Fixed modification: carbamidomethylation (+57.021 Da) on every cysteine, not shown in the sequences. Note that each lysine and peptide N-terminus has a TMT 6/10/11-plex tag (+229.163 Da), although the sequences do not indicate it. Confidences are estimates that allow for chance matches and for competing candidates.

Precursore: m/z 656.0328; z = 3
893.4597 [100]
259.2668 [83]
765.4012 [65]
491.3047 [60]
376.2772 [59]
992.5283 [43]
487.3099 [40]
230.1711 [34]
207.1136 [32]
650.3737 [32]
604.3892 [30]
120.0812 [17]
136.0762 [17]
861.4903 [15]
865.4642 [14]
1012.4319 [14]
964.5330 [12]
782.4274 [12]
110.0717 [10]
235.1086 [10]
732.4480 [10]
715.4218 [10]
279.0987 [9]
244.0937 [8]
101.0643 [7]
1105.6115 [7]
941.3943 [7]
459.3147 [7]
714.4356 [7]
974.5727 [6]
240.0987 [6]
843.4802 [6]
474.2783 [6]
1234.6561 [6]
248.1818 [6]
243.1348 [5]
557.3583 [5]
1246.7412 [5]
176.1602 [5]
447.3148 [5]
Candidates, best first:
1. SGLYDQVIEQLN(deam)K (confidence 99%)
PTMs: deamidation on N12; Calculated mass: 1965.0825 Da; Mass error: -3.0 ppm; Bond coverage: 10 of 12; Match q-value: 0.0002; From protein: Probable NADH-dependent butanol dehydrogenase 1 (yugJ, O05239); Location: 45-57; Protein's organism: Bacillus subtilis; Precursor neutral mass: 1965.077 Da
Fragment annotation: b_6 893.4597 | b_5 765.4012 | y_2 491.3047 | y_1 376.2772 | b_7 992.5283 | b_3 487.3099 | tag ion 230.1711 | b_4 650.3737 | y_3 604.3892 | imm Y 136.0762 | y_5 861.4903 | a_6 865.4642 | a_7 964.5330 | y_4 732.4480 | y_4-NH3 715.4218 | internal-YD 279.0987 | internal-DQ 244.0937 | b_8 1105.6115 | a_3 459.3147 | y_4-H2O 714.4356 | y_6 974.5727 | y_5-H2O 843.4802 | y_2-NH3 474.2783 | b_9 1234.6561 | internal-IE 243.1348

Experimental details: The analysed material came from Bacillus subtilis PY79. The peptides result from digestion with trypsin. Tandem mass spectra were obtained on Orbitrap Fusion.